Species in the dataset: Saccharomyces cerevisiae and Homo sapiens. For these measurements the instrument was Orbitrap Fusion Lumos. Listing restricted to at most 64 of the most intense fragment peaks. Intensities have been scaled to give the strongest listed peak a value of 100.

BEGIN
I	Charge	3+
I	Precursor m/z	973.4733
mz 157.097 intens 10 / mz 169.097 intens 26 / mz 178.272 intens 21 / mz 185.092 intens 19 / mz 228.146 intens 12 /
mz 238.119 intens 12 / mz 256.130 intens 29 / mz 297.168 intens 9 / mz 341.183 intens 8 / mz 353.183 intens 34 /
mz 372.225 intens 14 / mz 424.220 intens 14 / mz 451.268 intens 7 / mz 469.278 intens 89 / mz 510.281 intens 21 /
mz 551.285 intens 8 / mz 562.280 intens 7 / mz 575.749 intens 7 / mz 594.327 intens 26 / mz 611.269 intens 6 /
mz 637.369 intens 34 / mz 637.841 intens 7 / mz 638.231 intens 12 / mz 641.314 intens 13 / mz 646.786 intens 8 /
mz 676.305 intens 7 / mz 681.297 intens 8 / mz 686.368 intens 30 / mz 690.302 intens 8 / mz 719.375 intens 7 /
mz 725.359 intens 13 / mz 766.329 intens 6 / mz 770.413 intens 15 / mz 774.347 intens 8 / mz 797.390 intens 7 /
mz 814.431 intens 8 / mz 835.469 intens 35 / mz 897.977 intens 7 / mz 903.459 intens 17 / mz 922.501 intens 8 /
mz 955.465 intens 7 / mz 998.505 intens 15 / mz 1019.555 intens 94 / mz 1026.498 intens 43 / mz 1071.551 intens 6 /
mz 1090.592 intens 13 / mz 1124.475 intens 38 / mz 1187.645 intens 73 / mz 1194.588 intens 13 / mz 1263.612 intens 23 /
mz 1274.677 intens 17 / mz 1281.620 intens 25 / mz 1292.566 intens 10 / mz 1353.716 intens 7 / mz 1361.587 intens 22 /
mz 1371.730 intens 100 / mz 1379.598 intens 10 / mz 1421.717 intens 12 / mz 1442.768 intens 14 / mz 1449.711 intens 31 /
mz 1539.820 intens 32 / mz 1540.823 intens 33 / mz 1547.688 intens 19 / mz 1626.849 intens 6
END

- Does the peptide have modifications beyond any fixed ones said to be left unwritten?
  Yes. To report: phosphorylation on S3.

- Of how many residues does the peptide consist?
  29 amino acid residues.

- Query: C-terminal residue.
  It is lysine (K).

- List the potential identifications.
  1. RAS[Phospho]NEKESAAPASPAPSPAPSPTPAPPQK, probability 98%

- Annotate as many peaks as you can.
  internal-SP-CO at 157.10 | internal-AP at 169.10 | internal-SP at 185.09 | b2 at 228.15 | internal-PAS-H2O at 238.12 | internal-PAS at 256.13 | b3-H3PO4 at 297.17 | internal-PASP at 353.18 | y3 at 372.23 | internal-PASPA at 424.22 | y4-H2O at 451.27 | y4 at 469.28 | y10 2+ at 510.28 | internal-PAPSPT at 551.29 | b11-H3PO4 2+ at 562.28 | y12 2+ at 594.33 | b11 2+ at 611.27 | y6 at 637.37 | y13 2+ at 637.84 | b5 at 638.23 | b13-H3PO4 2+ at 641.31 | b12 2+ at 646.79 | b13-H2O 2+ at 681.30 | y14 2+ at 686.37 | b13 2+ at 690.30 | b15-H3PO4 2+ at 725.36 | b6 at 766.33 | y16 2+ at 770.41 | b15 2+ at 774.35 | b7-H3PO4 at 797.39 | y8 at 835.47 | y19 2+ at 897.98 | y9 at 922.50 | b9-H3PO4 at 955.47 | y10 at 1019.56 | b10-H3PO4 at 1026.50 | y11 at 1090.59 | b10 at 1124.48 | y12 at 1187.65 | b12-H3PO4 at 1194.59 | y13 at 1274.68 | b13-H3PO4 at 1281.62 | b12 at 1292.57 | y14-H2O at 1353.72 | b13-H2O at 1361.59 | y14 at 1371.73 | b13 at 1379.60 | y15 at 1442.77 | b15-H3PO4 at 1449.71 | y16 at 1539.82 | y16 isotope at 1540.82 | b15 at 1547.69 | y17 at 1626.85

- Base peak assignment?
  The annotation at m/z 1371.730 is y14, which stands for the last 14 residues (PSPAPSPTPAPPQK), charge 1+.

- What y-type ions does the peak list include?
  y3, y4, y6, y8, y9, y10, y11, y12, y13, y14, y15, y16, y17 and y19.